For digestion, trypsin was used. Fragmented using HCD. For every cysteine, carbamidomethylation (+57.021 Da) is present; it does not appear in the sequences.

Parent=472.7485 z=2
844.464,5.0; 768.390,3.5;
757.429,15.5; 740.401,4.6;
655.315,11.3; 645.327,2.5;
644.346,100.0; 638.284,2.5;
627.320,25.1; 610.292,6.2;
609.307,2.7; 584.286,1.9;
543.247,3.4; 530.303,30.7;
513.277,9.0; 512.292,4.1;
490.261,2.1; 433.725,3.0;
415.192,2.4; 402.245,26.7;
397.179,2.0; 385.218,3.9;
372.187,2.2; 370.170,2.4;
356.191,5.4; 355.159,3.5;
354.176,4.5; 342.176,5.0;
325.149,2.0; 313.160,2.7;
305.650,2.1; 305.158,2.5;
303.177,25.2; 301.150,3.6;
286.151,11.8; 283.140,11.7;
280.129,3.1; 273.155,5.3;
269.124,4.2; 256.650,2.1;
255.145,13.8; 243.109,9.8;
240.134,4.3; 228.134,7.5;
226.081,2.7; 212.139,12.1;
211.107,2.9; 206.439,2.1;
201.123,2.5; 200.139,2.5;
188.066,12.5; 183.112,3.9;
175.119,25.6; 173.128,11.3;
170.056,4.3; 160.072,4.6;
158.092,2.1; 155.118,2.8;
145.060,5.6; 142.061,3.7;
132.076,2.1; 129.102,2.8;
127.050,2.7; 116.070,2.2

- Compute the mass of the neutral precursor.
  Evaluating 2 × (m/z − 1.00728) gives 943.482 Da.

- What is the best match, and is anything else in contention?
  (carb)-GSLNQVQR, probability 99%

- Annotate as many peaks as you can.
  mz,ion
644.346,y5
530.303,y4
402.245,y3
175.119,y1
303.177,y2
627.320,y5-NH3
757.429,y6
188.066,b2
286.151,y2-NH3
283.140,b3-H2O
173.128,internal SL-CO
243.109,internal NQ
513.277,y4-NH3
228.134,internal LN
356.191,internal LNQ
273.155,a3
342.176,internal NQV
844.464,y7
740.401,y6-NH3
160.072,a2
170.056,b2-H2O
512.292,y4-H2O
385.218,y3-NH3
183.112,internal SL-H2O
301.150,b3
543.247,b5
201.123,internal SL
200.139,internal LN-CO
415.192,b4
158.092,y1-NH3
397.179,b4-H2O

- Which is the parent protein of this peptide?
  Myelin P2 protein (PMP2, P02689), residues 90 to 97.